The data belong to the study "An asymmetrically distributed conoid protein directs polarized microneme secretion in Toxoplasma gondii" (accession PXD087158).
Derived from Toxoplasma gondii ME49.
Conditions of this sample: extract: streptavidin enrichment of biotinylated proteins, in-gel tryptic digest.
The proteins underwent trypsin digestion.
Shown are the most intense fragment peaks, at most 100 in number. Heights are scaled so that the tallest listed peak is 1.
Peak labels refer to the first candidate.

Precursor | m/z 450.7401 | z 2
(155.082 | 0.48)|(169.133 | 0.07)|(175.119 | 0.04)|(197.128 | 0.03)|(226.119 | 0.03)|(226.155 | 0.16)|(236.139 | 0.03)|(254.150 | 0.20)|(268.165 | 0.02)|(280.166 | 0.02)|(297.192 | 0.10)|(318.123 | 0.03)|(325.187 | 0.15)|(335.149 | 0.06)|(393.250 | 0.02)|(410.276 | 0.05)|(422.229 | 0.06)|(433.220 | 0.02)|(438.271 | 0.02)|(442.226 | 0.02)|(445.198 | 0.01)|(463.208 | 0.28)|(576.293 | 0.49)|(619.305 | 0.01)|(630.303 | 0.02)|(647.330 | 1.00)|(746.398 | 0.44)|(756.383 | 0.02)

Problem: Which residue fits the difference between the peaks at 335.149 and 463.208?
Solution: The gap comes to 128.059. The residue that fits is glutamine (Q), residue mass 128.059.

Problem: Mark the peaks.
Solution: 155.082 -> b2 | 169.133 -> internal PV-28 | 175.119 -> y1 | 197.128 -> internal PV | 226.155 -> a3 | 236.139 -> b3-18 | 254.150 -> b3 | 268.165 -> internal PVA | 297.192 -> a4 | 318.123 -> y2-17 | 325.187 -> b4 | 335.149 -> y2 | 410.276 -> a5 | 422.229 -> y7^2 | 438.271 -> b5 | 442.226 -> p-17^2 | 445.198 -> y3-18 | 463.208 -> y3 | 576.293 -> y4 | 630.303 -> y5-17 | 647.330 -> y5 | 746.398 -> y6

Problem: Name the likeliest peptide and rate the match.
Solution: GPVAIQC[+57.0215]R
Chance of being right: 99%

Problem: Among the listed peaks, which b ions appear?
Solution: b2, b3, b4 and b5.

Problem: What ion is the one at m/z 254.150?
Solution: m/z 254.150 is identified as b3, representing the first 3 residues (GPV), charge 1+.